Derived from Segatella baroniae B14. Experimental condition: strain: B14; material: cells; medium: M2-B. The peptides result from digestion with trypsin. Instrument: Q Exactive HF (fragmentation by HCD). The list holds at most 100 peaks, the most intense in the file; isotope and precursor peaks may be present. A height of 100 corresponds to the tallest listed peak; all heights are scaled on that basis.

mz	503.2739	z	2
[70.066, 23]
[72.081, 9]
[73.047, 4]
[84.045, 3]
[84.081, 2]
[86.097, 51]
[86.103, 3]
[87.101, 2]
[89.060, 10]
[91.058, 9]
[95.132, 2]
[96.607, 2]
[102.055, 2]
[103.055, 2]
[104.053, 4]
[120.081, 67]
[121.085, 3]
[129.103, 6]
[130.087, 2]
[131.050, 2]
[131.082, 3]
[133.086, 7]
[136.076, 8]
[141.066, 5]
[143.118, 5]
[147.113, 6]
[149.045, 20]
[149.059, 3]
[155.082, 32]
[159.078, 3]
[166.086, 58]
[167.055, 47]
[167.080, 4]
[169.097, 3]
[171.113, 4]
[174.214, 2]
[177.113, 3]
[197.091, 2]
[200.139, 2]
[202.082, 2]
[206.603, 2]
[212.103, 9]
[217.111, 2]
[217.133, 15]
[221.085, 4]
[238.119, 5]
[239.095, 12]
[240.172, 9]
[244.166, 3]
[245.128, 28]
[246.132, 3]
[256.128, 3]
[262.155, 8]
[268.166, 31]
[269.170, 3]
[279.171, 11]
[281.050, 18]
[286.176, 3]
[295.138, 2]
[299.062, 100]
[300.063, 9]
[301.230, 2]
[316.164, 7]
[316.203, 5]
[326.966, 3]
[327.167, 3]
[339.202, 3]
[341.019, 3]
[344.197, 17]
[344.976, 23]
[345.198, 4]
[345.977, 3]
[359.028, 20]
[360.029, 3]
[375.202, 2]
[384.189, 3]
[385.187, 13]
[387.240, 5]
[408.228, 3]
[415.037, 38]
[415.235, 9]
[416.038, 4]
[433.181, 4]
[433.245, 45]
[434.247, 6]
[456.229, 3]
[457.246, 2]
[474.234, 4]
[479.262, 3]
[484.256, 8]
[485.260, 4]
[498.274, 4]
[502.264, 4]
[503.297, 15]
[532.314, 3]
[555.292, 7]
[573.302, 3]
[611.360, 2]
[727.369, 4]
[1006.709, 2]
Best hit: ASAPFVPGLF - 99%
Modifications: none | Chemical formula: C50H72N10O12 | Mass error: +0.1 ppm | Bonds covered: 6 of 9 | Organism: Segatella baroniae | Cleavage: one end was not made by the enzyme | Stretches of unproven order: A1-S2, A3-P4, P7-G8
Fragment annotation: imm P at 70.066, imm V at 72.081, imm L/I at 86.097, imm L/I isotope at 87.101, imm F at 120.081, imm F isotope at 121.085, a2 at 131.082, b2-H2O at 141.066, b2 at 159.078, y1 at 166.086, b3-H2O at 212.103, internal SAP-H2O at 238.119, internal SAP at 256.128, internal PGL at 268.166, internal PGL isotope at 269.170, y2 at 279.171, internal APF at 316.164, b4 at 327.167, internal PFV at 344.197, internal PFV isotope at 345.198, y4-H2O at 415.235, y4 at 433.245, y4 isotope at 434.247, b5-H2O at 456.229, b5 at 474.234, internal PFVPG at 498.274, y5 at 532.314, b6-H2O at 555.292, b6 at 573.302, internal PFVPGL at 611.360